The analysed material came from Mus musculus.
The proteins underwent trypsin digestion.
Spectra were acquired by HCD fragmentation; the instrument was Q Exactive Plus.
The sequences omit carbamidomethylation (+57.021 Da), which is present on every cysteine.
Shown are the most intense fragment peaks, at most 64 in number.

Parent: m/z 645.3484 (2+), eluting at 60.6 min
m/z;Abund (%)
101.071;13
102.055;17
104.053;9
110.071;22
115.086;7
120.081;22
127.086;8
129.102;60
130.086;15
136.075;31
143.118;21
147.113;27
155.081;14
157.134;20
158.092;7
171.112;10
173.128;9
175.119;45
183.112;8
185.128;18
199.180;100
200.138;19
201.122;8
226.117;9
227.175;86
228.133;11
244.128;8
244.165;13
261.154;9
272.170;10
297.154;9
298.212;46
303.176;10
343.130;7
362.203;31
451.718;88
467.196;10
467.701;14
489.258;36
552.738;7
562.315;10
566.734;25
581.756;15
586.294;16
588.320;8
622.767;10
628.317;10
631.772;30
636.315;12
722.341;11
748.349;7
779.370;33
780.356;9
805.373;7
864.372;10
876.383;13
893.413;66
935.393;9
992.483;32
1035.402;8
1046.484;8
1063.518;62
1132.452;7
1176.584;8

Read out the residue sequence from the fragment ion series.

Precursor (2+) at m/z 645.3484: neutral mass 1288.682 Da.

y ions: C-terminus first, starting mass water plus a proton (19.018):
y1 147.113: +128.095 = K
y2 261.154: +114.041 = N
y3 362.203: +101.049 = T
y5 562.315: +200.112 = a gap that fits L/I + S, or T + V (order open)
y6 722.341: +160.026 = C(+57.02)
y7 779.370: +57.029 = G
y8 893.413: +114.043 = N
y9 992.483: +99.070 = V
y10 1063.518: +71.035 = A
Spacing between the final y ion and MH+: 226.17 = a mass that would fit L/I + L/I

The b-ion series, read from the N-terminus, with a start of 1.007 (one proton):
b2 227.175: +226.168 = a mass that would fit L/I + L/I
b3 298.212: +71.037 = A

From these steps alone: [gap 226.168]AVNGC[gap 200.112]TNK.

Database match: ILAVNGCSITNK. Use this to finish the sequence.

Gap 226.168 -> IL (226.168)
Gap 200.112 -> SI (200.116)
Its calculated mass is 1288.681 Da, and the precursor gives 1288.682.

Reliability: 99%
Ion assignments:
147.11	y1
261.15	y2
362.20	y3
562.32	y5
722.34	y6
779.37	y7
893.41	y8
992.48	y9
1063.52	y10
227.18	b2
298.21	b3
129.10	y1-H2O
130.09	y1-NH3
244.13	y2-NH3
876.38	y8-NH3
1046.48	y10-NH3
199.18	a2
143.12	internal-AV-CO
157.13	internal-LA-CO
171.11	internal-AV
173.13	internal-SI-CO
183.11	internal-SI-H2O
185.13	internal-LA
201.12	internal-SI